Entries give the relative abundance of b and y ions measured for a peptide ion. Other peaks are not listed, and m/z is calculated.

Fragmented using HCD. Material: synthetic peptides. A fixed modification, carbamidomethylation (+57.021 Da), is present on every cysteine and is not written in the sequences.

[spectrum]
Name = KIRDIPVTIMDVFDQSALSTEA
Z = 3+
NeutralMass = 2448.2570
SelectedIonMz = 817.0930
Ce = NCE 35
	219.098=33 <y2>
	242.186=3 <b2>
	257.161=2 <b4^2+>
	313.703=5 <b5^2+>
	320.145=27 <y3>
	362.229=14 <b6^2+>
	407.177=10 <y4>
	411.763=21 <b7^2+>
	462.287=55 <b8^2+>
	513.314=18 <b4>
	518.829=58 <b9^2+>
	520.261=3 <y5>
	584.350=19 <b10^2+>
	626.398=34 <b5>
	641.863=100 <b11^2+>
	691.397=55 <b12^2+>
	764.931=23 <b13^2+>
	822.445=40 <b14^2+>
	886.474=15 <b15^2+>
	923.567=21 <b8>
	929.990=13 <b16^2+>
	965.509=29 <b17^2+>
	1022.051=6 <b18^2+>
	1036.651=18 <b9>
	1167.692=7 <b10>
	1282.719=10 <b11>
	1381.787=4 <b12>

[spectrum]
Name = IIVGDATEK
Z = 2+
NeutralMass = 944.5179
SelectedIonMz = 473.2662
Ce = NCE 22
	147.113=1 <y1>
	227.175=40 <b2>
	276.155=1 <y2>
	326.244=3 <b3>
	360.182=3 <y7^2+>
	377.203=1 <y3>
	383.265=1 <b4>
	416.724=3 <y8^2+>
	448.240=1 <y4>
	498.292=1 <b5>
	563.267=1 <y5>
	620.289=19 <y6>
	719.357=100 <y7>
	832.441=7 <y8>

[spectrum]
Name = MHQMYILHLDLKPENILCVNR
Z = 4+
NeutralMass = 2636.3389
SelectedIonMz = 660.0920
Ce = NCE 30
	175.119=13 <y1>
	269.107=100 <b2>
	274.634=4 <y4^2+>
	289.162=5 <y2>
	331.176=5 <y5^2+>
	388.230=15 <y3>
	397.165=24 <b3>
	527.752=22 <b8^2+>
	548.261=62 <y4>
	557.787=34 <y9^2+>
	574.310=34 <y14^3+>
	584.294=15 <b9^2+>
	612.005=8 <y15^3+>
	621.835=5 <y10^2+>
	621.980=5 <b15^3+>
	641.807=13 <b10^2+>
	659.674=13 <b16^3+>
	661.345=81 <y5>
	678.377=16 <y11^2+>
	691.269=9 <b5>
	698.349=10 <b11^2+>
	704.054=8 <y17^3+>
	735.890=17 <y12^2+>
	747.734=17 <y18^3+>
	762.397=6 <b12^2+>
	774.429=18 <y6>
	790.420=31 <y19^3+>
	792.432=38 <y13^2+>
	804.353=18 <b6>
	810.923=7 <b13^2+>
	836.107=16 <y20^3+>
	860.962=34 <y14^2+>
	875.444=11 <b14^2+>
	888.472=25 <y7>
	1017.515=6 <y8>
	1055.578=8 <y17^2+>
	1114.567=32 <y9>

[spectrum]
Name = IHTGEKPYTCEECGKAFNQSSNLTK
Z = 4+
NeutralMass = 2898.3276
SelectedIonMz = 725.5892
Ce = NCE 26
	147.113=11 <y1>
	248.160=19 <y2>
	251.150=77 <b2>
	352.198=13 <b3>
	649.352=17 <y6>
	670.301=10 <b17^3+>
	708.316=9 <b18^3+>
	745.333=9 <y19^3+>
	777.410=8 <y7>
	792.378=8 <y14^2+>
	850.053=13 <y22^3+>
	856.899=13 <y15^2+>
	883.735=100 <y23^3+>
	884.732=94 <b23^3+>
	891.453=15 <y8>
	1038.521=14 <y9>
	1117.496=16 <y19^2+>

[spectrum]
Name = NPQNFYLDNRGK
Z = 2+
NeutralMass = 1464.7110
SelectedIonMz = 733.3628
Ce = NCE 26
	204.134=3 <y2>
	212.103=4 <b2>
	340.162=26 <b3>
	454.204=4 <b4>
	474.278=40 <y4>
	563.786=4 <y9^2+>
	589.305=19 <y5>
	601.273=13 <b5>
	627.815=22 <y10^2+>
	660.310=4 <b11^2+>
	676.341=100 <y11^2+>
	702.389=28 <y6>
	865.453=51 <y7>
	992.447=4 <b8>
	1012.521=32 <y8>
	1126.564=42 <y9>
	1254.623=6 <y10>

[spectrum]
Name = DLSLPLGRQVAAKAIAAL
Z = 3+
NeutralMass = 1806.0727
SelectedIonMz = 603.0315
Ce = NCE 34
	132.102=17 <y1>
	203.139=11 <y2>
	229.118=56 <b2>
	274.176=4 <y3>
	316.150=50 <b3>
	387.260=2 <y4>
	429.234=2 <b4>
	458.297=2 <y5>
	584.862=7 <y12^2+>
	586.392=5 <y6>
	641.404=6 <y13^2+>
	657.429=3 <y7>
	689.930=100 <y14^2+>
	710.917=3 <b14^2+>
	728.466=4 <y8>
	746.472=11 <y15^2+>
	789.988=33 <y16^2+>
	852.494=2 <b8>
	1168.716=1 <y12>
	1221.695=1 <b12>

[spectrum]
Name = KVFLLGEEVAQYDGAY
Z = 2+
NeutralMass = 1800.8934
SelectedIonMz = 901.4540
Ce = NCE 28
	182.081=100 <y1>
	228.171=7 <b2>
	253.118=39 <y2>
	310.140=21 <y3>
	375.239=20 <b3>
	425.167=22 <y4>
	458.761=5 <b8^2+>
	488.323=40 <b4>
	508.295=12 <b9^2+>
	543.813=13 <b10^2+>
	588.230=50 <y5>
	601.407=88 <b5>
	607.843=24 <b11^2+>
	658.429=12 <b6>
	689.374=21 <b12^2+>
	716.289=21 <y6>
	746.888=16 <b13^2+>
	775.398=28 <b14^2+>
	787.326=16 <y7>
	787.471=31 <b7>
	810.917=15 <b15^2+>
	886.394=4 <y8>
	916.514=51 <b8>
	1015.582=89 <b9>
	1086.619=73 <b10>
	1201.501=7 <y11>
	1214.678=80 <b11>
	1314.585=3 <y12>
	1377.741=18 <b12>
	1492.768=8 <b13>
	1549.790=3 <b14>

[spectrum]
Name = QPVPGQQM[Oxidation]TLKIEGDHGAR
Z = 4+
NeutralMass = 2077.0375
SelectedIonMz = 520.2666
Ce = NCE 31
	175.119=10 <y1>
	220.622=13 <y4^2+>
	226.119=2 <b2>
	246.156=2 <y2>
	278.135=1 <y5^2+>
	303.178=16 <y3>
	306.646=9 <y6^2+>
	325.187=7 <b3>
	328.174=1 <y9^3+>
	365.868=1 <y10^3+>
	371.167=2 <y7^2+>
	399.551=2 <y11^3+>
	422.240=4 <b4>
	427.709=11 <y8^2+>
	440.236=21 <y4>
	448.563=4 <y12^3+>
	491.249=7 <y13^3+>
	491.757=18 <y9^2+>
	533.935=2 <y14^3+>
	548.299=7 <y10^2+>
	552.942=17 <y15^3+>
	555.263=3 <y5>
	585.293=100 <y16^3+>
	598.823=11 <y11^2+>
	607.320=1 <b6>
	612.285=11 <y6>
	618.316=8 <y17^3+>
	672.340=8 <y12^2+>
	736.370=5 <y13^2+>
	741.327=12 <y7>
	828.910=4 <y15^2+>
	854.411=7 <y8>
	877.436=2 <y16^2+>
	982.506=2 <y9>

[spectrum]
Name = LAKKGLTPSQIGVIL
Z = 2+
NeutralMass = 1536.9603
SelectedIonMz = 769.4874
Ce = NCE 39
	132.102=11 <y1>
	185.128=59 <b2>
	245.186=100 <y2>
	313.223=15 <b3>
	401.276=4 <y4>
	405.266=7 <b8^2+>
	441.318=18 <b4>
	448.782=17 <b9^2+>
	498.340=31 <b5>
	512.811=72 <b10^2+>
	569.353=16 <b11^2+>
	597.864=22 <b12^2+>
	611.424=37 <b6>
	647.398=7 <b13^2+>
	677.427=4 <y13^2+>
	712.472=90 <b7>
	809.524=6 <b8>
	826.503=4 <y8>
	896.556=17 <b9>
	927.551=5 <y9>
	1024.615=62 <b10>
	1137.699=11 <b11>
	1194.720=28 <b12>
	1293.789=15 <b13>